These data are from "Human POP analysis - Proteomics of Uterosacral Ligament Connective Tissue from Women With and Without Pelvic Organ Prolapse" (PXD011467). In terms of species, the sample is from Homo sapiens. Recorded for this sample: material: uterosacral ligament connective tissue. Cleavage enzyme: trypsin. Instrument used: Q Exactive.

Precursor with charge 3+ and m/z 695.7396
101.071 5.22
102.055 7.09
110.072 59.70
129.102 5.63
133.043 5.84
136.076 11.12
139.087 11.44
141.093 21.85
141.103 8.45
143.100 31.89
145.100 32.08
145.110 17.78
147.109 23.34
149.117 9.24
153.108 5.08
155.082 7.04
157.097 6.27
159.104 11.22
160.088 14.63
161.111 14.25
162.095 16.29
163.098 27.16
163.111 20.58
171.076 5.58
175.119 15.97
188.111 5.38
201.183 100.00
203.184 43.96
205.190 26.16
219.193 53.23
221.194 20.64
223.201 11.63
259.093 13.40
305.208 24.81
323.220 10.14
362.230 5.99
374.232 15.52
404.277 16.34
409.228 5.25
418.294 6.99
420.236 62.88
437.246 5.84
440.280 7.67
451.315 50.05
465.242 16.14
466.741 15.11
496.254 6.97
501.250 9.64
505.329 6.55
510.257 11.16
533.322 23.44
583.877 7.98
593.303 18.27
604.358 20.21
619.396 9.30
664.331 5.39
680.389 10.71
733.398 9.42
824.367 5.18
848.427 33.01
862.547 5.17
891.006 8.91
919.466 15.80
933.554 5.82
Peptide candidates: {"(itraq8)-DLAEDAPWK(itraq8)K(itraq8)": "confident, 99%"}
PTMs: an iTRAQ 8-plex tag on the N-terminus, an iTRAQ 8-plex tag on K9 and an iTRAQ 8-plex tag on K10; Mass error: -3.1 ppm; Matched intensity: 22%; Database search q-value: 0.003
Explained peaks: 420.236 (b1) | 451.315 (y1) | 848.427 (b5) | 533.322 (b2) | 604.358 (b3) | 919.466 (b6) | 733.398 (b4) | 619.396 (y5++) | 583.877 (y4++) | 102.055 (imm(E)) | 505.329 (a2)